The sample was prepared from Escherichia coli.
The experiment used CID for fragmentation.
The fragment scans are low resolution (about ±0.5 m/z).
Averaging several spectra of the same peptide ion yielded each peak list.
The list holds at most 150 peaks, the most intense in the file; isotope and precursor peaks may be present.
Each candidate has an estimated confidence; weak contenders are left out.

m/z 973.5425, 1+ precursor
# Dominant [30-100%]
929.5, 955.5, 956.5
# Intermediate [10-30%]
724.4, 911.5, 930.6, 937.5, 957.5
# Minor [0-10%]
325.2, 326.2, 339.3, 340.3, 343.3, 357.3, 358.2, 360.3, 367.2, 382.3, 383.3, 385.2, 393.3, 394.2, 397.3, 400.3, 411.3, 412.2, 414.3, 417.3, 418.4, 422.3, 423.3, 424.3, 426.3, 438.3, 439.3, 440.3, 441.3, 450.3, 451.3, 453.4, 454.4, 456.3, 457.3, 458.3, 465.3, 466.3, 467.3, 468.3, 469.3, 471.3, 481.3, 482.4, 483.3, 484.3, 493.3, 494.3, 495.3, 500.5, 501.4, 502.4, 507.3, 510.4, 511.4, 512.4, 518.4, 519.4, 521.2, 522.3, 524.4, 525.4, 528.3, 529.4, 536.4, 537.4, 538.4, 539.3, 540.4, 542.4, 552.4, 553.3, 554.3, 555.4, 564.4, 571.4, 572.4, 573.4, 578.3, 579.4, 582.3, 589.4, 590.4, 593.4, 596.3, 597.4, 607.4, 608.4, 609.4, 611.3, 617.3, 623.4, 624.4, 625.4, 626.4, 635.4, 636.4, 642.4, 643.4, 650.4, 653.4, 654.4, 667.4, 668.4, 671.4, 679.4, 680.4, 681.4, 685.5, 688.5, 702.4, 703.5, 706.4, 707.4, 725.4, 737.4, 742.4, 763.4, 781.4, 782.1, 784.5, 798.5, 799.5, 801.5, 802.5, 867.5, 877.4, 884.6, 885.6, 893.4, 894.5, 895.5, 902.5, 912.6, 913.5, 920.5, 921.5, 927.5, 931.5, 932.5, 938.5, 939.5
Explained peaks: 653.4 (b8-18) | 724.4 (b9-18) | 955.5 (precursor-18) | 654.4 (b8-18 iso1) | 725.4 (b9-18 iso1)
Sequences that fit:
* ATVLATGGAGR (confidence 99%)
Elemental formula: C40H72N14O14